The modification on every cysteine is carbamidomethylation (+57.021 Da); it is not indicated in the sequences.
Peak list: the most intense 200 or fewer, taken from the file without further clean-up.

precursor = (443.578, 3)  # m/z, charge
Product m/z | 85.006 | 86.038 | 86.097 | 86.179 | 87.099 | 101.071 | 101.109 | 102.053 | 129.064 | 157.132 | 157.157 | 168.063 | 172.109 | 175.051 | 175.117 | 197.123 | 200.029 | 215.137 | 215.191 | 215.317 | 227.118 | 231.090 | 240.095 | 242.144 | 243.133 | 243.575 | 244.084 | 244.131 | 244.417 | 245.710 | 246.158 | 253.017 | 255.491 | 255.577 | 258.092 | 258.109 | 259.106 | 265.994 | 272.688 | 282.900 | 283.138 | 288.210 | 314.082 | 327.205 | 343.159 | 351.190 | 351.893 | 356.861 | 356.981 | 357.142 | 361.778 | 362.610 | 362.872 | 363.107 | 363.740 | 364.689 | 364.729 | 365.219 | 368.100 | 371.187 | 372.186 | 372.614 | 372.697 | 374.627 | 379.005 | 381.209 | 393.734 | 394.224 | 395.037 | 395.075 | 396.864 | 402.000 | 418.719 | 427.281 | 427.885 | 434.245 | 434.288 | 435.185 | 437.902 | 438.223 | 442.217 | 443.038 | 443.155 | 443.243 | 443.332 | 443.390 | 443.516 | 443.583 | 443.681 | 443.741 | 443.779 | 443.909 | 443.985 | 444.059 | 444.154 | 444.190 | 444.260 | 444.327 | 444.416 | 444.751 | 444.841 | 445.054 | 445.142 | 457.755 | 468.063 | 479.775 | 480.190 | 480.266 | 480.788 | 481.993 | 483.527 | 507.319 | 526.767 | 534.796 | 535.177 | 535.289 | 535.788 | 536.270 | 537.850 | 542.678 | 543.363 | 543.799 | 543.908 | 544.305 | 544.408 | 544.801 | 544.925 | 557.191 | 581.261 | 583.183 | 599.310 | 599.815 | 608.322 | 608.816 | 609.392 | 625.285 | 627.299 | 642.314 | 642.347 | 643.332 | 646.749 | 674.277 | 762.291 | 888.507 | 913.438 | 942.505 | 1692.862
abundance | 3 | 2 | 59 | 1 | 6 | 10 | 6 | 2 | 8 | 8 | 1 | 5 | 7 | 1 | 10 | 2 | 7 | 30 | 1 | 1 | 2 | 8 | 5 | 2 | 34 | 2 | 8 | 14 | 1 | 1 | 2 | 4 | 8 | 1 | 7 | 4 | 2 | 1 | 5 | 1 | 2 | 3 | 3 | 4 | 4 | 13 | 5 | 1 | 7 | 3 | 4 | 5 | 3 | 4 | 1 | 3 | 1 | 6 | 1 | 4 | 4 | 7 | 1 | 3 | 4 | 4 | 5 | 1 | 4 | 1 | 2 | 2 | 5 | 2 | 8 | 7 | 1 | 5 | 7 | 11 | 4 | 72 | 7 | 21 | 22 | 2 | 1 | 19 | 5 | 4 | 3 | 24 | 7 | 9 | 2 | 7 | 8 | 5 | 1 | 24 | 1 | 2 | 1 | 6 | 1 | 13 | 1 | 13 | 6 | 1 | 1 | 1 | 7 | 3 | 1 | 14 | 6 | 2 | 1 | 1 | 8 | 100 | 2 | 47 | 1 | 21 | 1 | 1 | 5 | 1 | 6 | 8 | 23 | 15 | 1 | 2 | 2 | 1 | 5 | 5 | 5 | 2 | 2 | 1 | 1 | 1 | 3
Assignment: LEQATGGEVLRR [0.99]
Mods: none | Molecular formula: C55H97N19O19 | Calculated mass: 1327.7208 Da | Explained intensity: 39% | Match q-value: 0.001 | Observed mass: 1327.712 Da | Residues whose order the peaks leave open: A4-T5, G7-E8, V9-R11
Peaks accounted for:
86.10	L/I immonium
87.10	L/I immonium+i
101.07	Q immonium
102.05	E immonium
175.12	y(1)
215.14	a(2)
243.13	b(2)
343.16	int(GGEV)
365.22	y(6)²⁺
371.19	b(3)
393.73	y(7)²⁺
427.28	y(3)-NH3
437.90	precursor-NH3³⁺
479.78	y(9)²⁺
534.80	y(10)-H2O²⁺
535.29	y(10)-NH3²⁺
535.79	y(10)-NH3²⁺+i
543.36	y(4)
543.80	y(10)²⁺
544.31	y(10)²⁺+i
599.31	y(11)-H2O²⁺
599.82	y(11)-NH3²⁺
608.32	y(11)²⁺

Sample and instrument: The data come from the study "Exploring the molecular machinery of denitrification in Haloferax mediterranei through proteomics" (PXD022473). The biological source of the sample is Haloferax mediterranei ATCC 33500. Sample details: strain: R-4 (ATCC 33500); material: membrane fraction (detergent micelles); genotype: wild type; treatment: anaerobic with 50 mM nitrate (denitrifying); time: 6 days anaerobic incubation; medium: 20% salt water with 0.5% yeast extract; extract: Triton X-100 solubilised membrane proteins; method: reversed-phase peptide LC, positive ESI QTOF, Auto MS/MS. Protease used: trypsin. Ions fragmented via CID.